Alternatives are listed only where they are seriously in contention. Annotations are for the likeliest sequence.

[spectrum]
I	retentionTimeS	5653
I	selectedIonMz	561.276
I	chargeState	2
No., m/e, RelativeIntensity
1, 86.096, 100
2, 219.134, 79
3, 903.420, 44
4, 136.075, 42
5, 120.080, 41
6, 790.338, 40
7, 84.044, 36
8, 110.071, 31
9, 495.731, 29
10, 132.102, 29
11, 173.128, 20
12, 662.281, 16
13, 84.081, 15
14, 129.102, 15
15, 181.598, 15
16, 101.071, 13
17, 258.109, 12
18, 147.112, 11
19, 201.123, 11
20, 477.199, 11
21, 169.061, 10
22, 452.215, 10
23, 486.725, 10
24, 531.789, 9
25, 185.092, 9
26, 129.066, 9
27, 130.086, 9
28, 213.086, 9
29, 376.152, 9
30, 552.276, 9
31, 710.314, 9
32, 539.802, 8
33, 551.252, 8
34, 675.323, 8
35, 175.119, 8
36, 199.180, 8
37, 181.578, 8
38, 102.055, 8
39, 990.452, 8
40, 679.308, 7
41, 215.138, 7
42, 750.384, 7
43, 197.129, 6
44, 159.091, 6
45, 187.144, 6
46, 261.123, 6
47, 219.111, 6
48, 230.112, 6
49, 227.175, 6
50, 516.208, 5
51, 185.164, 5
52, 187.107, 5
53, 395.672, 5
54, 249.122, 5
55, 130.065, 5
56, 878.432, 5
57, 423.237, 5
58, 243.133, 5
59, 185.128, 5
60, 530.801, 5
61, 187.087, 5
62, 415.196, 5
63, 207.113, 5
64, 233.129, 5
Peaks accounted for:
* 86.096 = immonium L/I
* 219.134 = y2
* 903.420 = b8
* 136.075 = immonium Y
* 790.338 = b7
* 84.044 = immonium Q-NH3
* 132.102 = y1
* 662.281 = b6
* 101.071 = immonium Q
* 201.123 = y2-H2O
* 477.199 = b4
* 185.092 = a2
* 213.086 = b2
* 376.152 = b3
* 552.276 = parent-H2O^2
* 990.452 = b9
* 261.123 = internal PY
* 516.208 = b5-H2O
* 415.196 = internal TGQQ
* 233.129 = internal PY-CO
Possible sequences:
1. DPYTGQQISL - 0.99
Mods: none
Elemental formula: C49H76N12O18
Calculated mass: 1120.5401 Da
Intensity explained: 53%
Bonds covered: 7 of 9
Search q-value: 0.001
Measured neutral mass: 1120.537 Da
Order taken from the database: D1-P2, G5-Q6

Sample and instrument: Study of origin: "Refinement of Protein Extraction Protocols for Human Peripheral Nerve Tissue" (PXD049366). Derived from Homo sapiens. Recorded for this sample: material: sural nerve tissue, fresh frozen; extract: RIPA buffer then 8 M urea, Bullet Blender; dose: 10000 µg tissue. enzyme=trypsin. Fragmentation by HCD; spectra measured on Orbitrap Eclipse.